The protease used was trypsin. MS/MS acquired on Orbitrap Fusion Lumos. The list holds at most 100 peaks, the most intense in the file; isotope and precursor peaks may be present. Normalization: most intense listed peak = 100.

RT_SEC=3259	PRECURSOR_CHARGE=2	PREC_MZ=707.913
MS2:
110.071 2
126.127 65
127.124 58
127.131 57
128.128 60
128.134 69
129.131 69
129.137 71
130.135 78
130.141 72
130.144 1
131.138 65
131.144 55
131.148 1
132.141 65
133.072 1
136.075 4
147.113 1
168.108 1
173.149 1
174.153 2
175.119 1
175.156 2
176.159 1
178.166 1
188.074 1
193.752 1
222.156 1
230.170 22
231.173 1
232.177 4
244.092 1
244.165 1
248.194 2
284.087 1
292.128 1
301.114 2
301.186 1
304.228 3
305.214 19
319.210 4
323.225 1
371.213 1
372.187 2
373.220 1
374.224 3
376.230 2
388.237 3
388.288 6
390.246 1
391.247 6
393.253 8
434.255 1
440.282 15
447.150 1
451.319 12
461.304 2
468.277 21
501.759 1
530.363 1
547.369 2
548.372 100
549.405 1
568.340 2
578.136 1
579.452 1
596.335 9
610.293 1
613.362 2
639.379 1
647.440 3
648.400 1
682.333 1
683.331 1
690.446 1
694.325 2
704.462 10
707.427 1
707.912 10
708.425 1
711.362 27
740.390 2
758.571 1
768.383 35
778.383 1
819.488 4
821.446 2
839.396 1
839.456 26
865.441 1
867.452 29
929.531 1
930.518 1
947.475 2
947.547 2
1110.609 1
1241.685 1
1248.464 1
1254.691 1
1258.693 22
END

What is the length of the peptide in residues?
Peptide length = 7 residues.

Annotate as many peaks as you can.
451.319 y1 +K[TMTpro]; 548.372 y2 +P; 647.440 y3 +V; 704.462 y4 +G; 819.488 y5 +D; 947.547 y6 +Q; 468.277 b1 +[TMTpro]-Y; 596.335 b2 +Q; 711.362 b3 +D; 768.383 b4 +G; 867.452 b5 +V; 530.363 y2-H2O; 929.531 y6-H2O; 930.518 y6-NH3; 947.475 b6-NH3; 440.282 a1; 568.340 a2; 740.390 a4; 839.456 a5; 707.912 parent(2+); 244.092 internal QD; 301.114 internal QDG; 136.075 immonium Y; 305.214 whole tag; 126.127 tag reporter; 127.124 tag reporter; 127.131 tag reporter; 128.128 tag reporter; 128.134 tag reporter; 129.131 tag reporter; 129.137 tag reporter; 130.135 tag reporter; 130.141 tag reporter; 130.144 tag reporter; 131.138 tag reporter; 131.144 tag reporter; 131.148 tag reporter; 132.141 tag reporter

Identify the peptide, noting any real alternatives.
[TMTpro]-YQDGVPK[TMTpro] (almost certain, 99%)

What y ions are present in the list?
y1, y2, y3, y4, y5 and y6.

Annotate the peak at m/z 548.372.
The annotation at m/z 548.372 is y2, which stands for the last 2 residues (PK), charge 1+.